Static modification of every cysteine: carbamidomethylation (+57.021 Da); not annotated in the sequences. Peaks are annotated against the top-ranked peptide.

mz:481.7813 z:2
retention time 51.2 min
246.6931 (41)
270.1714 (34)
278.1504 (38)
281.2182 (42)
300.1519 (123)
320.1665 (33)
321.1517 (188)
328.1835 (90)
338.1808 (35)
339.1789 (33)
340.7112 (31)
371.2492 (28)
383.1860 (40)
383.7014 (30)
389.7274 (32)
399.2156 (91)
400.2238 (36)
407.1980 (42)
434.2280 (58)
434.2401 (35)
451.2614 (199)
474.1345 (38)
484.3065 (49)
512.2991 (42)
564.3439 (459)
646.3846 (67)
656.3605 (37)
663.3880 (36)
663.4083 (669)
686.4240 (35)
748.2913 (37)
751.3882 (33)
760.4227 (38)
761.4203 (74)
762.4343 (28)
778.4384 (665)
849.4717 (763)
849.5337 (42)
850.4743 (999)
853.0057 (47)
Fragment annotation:
- 338.1808: y2
- 451.2614: y3
- 564.3439: y4
- 663.4083: y5
- 778.4384: y6
- 389.7274: y6++
- 849.4717: y7
- 300.1519: b3
- 399.2156: b4
- 512.2991: b5
- 320.1665: y2-H2O
- 321.1517: y2-NH3
- 434.2401: y3-NH3
- 646.3846: y5-NH3
- 760.4227: y6-H2O
- 761.4203: y6-NH3
- 484.3065: a5
- 328.1835: int. DVL
Possible identities:
1. IADVLLYR (prob. 99%)
Modifications: none
Elemental formula: C45H75N11O12
Precursor mass error: -12.1 ppm
Explained intensity: 67%
Measured neutral mass: 961.548 Da
Specificity: one end was not made by the enzyme

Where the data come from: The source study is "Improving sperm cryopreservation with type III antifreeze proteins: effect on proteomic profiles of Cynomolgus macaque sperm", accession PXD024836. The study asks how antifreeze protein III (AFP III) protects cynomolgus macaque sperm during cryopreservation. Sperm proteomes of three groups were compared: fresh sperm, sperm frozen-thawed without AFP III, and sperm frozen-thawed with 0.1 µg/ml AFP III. Sample conditions: organism: Macaca fascicularis; material: sperm. Protease: trypsin. Mass spectrometer: timsTOF Pro.